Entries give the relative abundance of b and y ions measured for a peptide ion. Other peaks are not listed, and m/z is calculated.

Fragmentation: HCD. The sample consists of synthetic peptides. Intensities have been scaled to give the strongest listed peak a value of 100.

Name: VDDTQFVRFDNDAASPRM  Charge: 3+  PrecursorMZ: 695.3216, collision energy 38
150.06 [5] = y_1
215.10 [46] = b_2
306.16 [5] = y_2
330.13 [27] = b_3
403.21 [25] = y_3
431.18 [9] = b_4
490.24 [25] = y_4
561.28 [46] = y_5
632.32 [100] = y_6
640.30 [23] = y_11 2+
689.83 [39] = y_12 2+
747.35 [21] = y_7
763.36 [61] = y_13 2+
827.39 [38] = y_14 2+
861.39 [46] = y_8
877.92 [53] = y_15 2+
935.43 [48] = y_16 2+
976.42 [13] = y_9
992.94 [52] = y_17 2+
1123.48 [29] = y_10

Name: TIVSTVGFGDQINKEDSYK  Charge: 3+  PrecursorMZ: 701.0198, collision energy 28
147.11 [9] = y_1
199.11 [2] = y_3 2+
215.14 [40] = b_2
310.18 [4] = y_2
397.21 [11] = y_3
401.24 [4] = b_4
502.29 [3] = b_5
512.24 [6] = y_4
641.28 [4] = y_5
648.81 [10] = y_11 2+
722.34 [13] = y_12 2+
750.85 [78] = y_13 2+
795.41 [12] = b_15 2+
800.39 [42] = y_14 2+
850.91 [36] = y_15 2+
883.42 [9] = y_7
894.43 [100] = y_16 2+
943.96 [79] = y_17 2+
1296.61 [5] = y_11
1500.70 [7] = y_13

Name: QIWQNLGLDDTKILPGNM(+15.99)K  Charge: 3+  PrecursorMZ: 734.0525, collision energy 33
147.11 [9] = y_1
242.15 [23] = b_2
281.64 [1] = y_5 2+
294.15 [9] = y_2
338.18 [1] = y_6 2+
408.19 [4] = y_3
428.23 [7] = b_3
458.77 [2] = y_8 2+
465.21 [7] = y_4
509.29 [7] = y_9 2+
562.27 [100] = y_5
566.81 [2] = y_10 2+
624.32 [5] = y_11 2+
675.35 [28] = y_6
680.86 [2] = y_12 2+
709.37 [18] = y_13 2+
765.91 [8] = y_14 2+
783.41 [1] = b_6
788.43 [15] = y_7
822.93 [13] = y_15 2+
886.96 [4] = y_16 2+
916.53 [6] = y_8
980.00 [9] = y_17 2+
1017.58 [5] = y_9
1036.55 [4] = y_18 2+
1132.60 [3] = y_10
1247.63 [5] = y_11
1284.62 [4] = b_11
1417.74 [5] = y_13

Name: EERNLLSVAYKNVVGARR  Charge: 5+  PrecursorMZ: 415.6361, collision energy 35
175.12 [22] = y_1
201.63 [1] = y_3 2+
230.14 [1] = y_4 2+
259.09 [1] = b_2
265.12 [1] = b_4 2+
279.68 [4] = y_5 2+
300.52 [2] = y_8 3+
321.66 [1] = b_5 2+
329.21 [4] = y_6 2+
331.22 [1] = y_2
354.88 [7] = y_9 3+
378.56 [18] = y_10 3+
386.23 [28] = y_7 2+
402.26 [2] = y_3
411.58 [7] = y_11 3+
415.19 [17] = b_3
440.59 [9] = y_12 3+
450.28 [42] = y_8 2+
459.28 [8] = y_4
478.28 [1] = y_13 3+
529.24 [16] = b_4
531.81 [42] = y_9 2+
558.35 [7] = y_5
567.33 [100] = y_10 2+
616.86 [10] = y_11 2+
642.32 [10] = b_5
657.42 [2] = y_6
660.38 [13] = y_12 2+
716.92 [1] = y_13 2+
771.46 [4] = y_7
842.44 [1] = b_7
899.55 [1] = y_8